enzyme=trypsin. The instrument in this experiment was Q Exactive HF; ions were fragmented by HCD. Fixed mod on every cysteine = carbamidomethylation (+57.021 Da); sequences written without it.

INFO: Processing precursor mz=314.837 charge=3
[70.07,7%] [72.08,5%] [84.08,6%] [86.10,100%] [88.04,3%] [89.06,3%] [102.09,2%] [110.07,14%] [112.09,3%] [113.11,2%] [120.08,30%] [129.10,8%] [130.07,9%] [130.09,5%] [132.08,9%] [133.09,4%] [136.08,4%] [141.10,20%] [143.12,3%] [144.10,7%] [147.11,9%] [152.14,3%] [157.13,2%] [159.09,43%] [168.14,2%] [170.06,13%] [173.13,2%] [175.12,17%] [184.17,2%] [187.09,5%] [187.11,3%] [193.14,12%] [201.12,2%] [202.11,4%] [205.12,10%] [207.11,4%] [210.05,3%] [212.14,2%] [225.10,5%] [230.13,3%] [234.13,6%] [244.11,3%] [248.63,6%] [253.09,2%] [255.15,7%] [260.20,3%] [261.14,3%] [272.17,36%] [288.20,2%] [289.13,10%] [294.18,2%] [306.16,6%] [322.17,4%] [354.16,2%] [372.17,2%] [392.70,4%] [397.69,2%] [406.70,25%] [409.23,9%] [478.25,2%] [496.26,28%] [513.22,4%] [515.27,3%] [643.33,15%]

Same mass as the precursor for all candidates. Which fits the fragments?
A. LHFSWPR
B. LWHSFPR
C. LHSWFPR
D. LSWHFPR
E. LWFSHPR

Choice E, LWFSHPR.

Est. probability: 0.98
Identified fragments:
* 70.07 = imm P
* 86.10 = imm L/I
* 110.07 = imm H
* 112.09 = imm R-NH3
* 120.08 = imm F
* 159.09 = imm W
* 175.12 = y(1)
* 205.12 = y(3)²⁺
* 225.10 = SH internal
* 248.63 = y(4)²⁺
* 255.15 = y(2)-NH3
* 272.17 = y(2)
* 322.17 = y(5)²⁺
* 354.16 = FSH-H2O internal
* 372.17 = FSH internal
* 406.70 = y(6)-NH3²⁺
* 409.23 = y(3)
* 478.25 = y(4)-H2O
* 496.26 = y(4)
* 643.33 = y(5)